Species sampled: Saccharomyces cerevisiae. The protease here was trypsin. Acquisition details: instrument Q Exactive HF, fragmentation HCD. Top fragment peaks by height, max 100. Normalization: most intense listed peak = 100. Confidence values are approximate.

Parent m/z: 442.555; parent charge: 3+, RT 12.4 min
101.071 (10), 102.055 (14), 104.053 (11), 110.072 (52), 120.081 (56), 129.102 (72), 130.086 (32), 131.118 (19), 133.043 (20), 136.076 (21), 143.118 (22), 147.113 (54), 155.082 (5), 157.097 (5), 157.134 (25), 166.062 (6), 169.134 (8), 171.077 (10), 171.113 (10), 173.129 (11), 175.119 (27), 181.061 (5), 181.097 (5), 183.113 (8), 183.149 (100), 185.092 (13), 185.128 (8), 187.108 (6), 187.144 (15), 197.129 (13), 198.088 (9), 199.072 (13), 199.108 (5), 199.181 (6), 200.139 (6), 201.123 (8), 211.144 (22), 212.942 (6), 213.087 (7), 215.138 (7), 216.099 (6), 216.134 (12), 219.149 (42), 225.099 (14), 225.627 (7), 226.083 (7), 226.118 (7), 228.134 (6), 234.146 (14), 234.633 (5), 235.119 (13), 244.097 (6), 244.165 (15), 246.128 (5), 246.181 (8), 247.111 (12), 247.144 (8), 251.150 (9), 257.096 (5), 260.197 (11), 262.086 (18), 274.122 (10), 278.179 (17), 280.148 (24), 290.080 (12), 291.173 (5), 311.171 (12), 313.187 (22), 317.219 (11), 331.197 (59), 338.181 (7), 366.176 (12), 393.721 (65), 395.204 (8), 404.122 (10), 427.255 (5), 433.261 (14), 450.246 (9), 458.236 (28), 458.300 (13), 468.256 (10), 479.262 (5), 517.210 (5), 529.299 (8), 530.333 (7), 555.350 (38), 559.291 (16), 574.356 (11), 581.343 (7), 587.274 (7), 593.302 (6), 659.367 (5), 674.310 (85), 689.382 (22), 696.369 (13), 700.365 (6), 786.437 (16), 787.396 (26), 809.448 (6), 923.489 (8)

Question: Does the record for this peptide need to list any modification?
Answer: Yes, the peptide is modified: carbamidomethylation on C2.

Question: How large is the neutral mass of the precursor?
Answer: A neutral mass of 1324.643 Da follows from (m/z − 1.00728) × 3.

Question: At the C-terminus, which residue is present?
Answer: Lysine (K)

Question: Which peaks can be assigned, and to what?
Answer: 102.055 [immonium E]; 110.072 [immonium H]; 129.102 [y(1)-18]; 130.086 [y(1)-17]; 133.043 [immonium C(cam)]; 147.113 [y(1)]; 157.097 [y(3)-18^2]; 216.134 [y(2)-18]; 225.627 [y(4)-18^2]; 226.118 [y(4)-17^2]; 234.146 [y(2)]; 234.633 [y(4)^2]; 246.128 [a(2)]; 274.122 [b(2)]; 291.173 [y(5)^2]; 313.187 [y(3)-18]; 331.197 [y(3)]; 366.176 [int DIH]; 404.122 [int C[Carbamidomethyl]EN]; 450.246 [y(4)-18]; 468.256 [y(4)]; 479.262 [int LDIH]; 517.210 [b(4)]; 581.343 [y(5)]; 696.369 [y(6)]; 809.448 [y(7)]; 923.489 [y(8)]

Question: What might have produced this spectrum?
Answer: IC[Carbamidomethyl]ENLDIHPSK (confidence 99%)

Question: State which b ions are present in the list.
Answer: b2 and b4.

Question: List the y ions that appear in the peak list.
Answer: y1, y2, y3, y4, y5, y6, y7 and y8.